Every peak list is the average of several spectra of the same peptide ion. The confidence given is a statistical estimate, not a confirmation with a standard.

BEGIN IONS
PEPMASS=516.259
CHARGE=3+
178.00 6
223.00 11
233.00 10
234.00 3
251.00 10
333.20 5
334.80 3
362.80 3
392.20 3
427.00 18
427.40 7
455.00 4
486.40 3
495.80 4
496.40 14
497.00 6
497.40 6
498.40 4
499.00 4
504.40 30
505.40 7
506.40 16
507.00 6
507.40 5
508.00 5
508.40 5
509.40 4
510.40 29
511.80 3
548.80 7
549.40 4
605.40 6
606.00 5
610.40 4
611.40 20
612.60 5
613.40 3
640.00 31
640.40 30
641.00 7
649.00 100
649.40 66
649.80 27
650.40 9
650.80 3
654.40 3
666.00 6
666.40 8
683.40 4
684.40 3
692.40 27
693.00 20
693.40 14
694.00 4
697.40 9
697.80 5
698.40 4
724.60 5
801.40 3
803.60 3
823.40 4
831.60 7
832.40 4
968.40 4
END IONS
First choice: YSSLKDELDYVSK (very strong)
Calculated mass: 1545.7563 Da; Share of listed intensity explained: 38%; Backbone bonds with an ion: 7 of 12; Residues the ladder does not order: Y1-S2, L4-K5, D6-E7, V11-K13
Annotation: 223.00 -> a2; 251.00 -> b2; 333.20 -> y3; 362.80 -> y6++; 427.00 -> y7++ or y11-H2O+++; 496.40 -> y4; 510.40 -> precursor-H2O+++; 605.40 -> y10++; 611.40 -> y5; 612.60 -> y5 isotope; 640.00 -> y11-H2O++; 649.00 -> y11++; 724.60 -> y6; 823.40 -> b7; 968.40 -> y8

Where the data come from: Taxonomy: Danio rerio. Peptide fragmentation: CID. Low-resolution MS/MS; allow 0.5 m/z on fragment masses.